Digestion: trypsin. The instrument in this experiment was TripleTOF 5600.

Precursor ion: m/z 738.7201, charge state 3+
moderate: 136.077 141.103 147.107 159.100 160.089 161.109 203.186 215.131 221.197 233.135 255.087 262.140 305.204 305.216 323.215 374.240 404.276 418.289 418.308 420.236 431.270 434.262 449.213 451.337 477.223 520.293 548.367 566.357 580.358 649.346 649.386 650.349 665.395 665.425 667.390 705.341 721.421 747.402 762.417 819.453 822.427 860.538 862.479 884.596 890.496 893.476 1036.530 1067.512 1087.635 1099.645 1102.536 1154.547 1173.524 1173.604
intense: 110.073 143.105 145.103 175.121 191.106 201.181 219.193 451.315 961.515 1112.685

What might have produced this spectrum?
[iTRAQ8plex]-SQEIGAAVSSSATATTSSVR (confidence 99%)

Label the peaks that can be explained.
175.121 y1
650.349 y6
822.427 y8
893.476 y9
1067.512 y11
1154.547 y12
520.293 b2
649.346 b3
762.417 b4
819.453 b5
890.496 b6
961.515 b7